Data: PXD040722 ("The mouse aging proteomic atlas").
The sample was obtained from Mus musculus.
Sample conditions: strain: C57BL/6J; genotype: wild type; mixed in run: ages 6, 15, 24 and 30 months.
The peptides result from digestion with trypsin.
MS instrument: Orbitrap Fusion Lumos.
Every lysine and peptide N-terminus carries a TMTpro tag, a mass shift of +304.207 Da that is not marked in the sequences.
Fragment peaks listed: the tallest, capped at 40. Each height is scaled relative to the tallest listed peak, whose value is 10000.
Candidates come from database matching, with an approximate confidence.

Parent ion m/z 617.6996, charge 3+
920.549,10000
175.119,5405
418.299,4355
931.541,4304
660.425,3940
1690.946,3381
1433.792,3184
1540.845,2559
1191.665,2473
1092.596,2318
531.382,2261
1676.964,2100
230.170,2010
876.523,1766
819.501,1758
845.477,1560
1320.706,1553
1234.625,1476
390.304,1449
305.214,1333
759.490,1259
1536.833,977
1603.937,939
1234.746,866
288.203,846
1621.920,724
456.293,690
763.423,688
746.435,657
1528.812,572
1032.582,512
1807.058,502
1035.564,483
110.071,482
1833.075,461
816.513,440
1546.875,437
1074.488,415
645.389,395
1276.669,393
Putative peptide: IIEVGDTPKDR (confidence 0.99)
Molecular formula: C69[13C]14H141N17[15N]4O25; Calculated mass: 1850.0759 Da; Error: +0.6 ppm; Matched intensity: 69%; Bonds covered: 8 of 10; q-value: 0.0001; Observed mass: 1850.077 Da
Marked peaks:
920.549,10000 <y5+>
175.119,5405 <y1+>
418.299,4355 <b1+>
931.541,4304 <b6+>
660.425,3940 <b3+>
1690.946,3381 <?>
1433.792,3184 <y10+>
1540.845,2559 <?>
1191.665,2473 <y8+>
1092.596,2318 <y7+>
531.382,2261 <b2+>
1676.964,2100 <b10+>
230.170,2010 <?>
876.523,1766 <?>
819.501,1758 <y4+>
845.477,1560 <?>
1320.706,1553 <y9+>
1234.625,1476 <?>
390.304,1449 <a1+>
305.214,1333 <intact tag>
759.490,1259 <b4+>
1536.833,977 <?>
1603.937,939 <?>
1234.746,866 <?>
288.203,846 <?>
1621.920,724 <?>
456.293,690 <?>
763.423,688 <?>
746.435,657 <int. DTPK>
1528.812,572 <?>
1032.582,512 <b7+>
1807.058,502 <?>
1035.564,483 <?>
110.071,482 <?>
1833.075,461 <?>
816.513,440 <b5+>
1546.875,437 <?>
1074.488,415 <?>
645.389,395 <int. PKD>
1276.669,393 <?>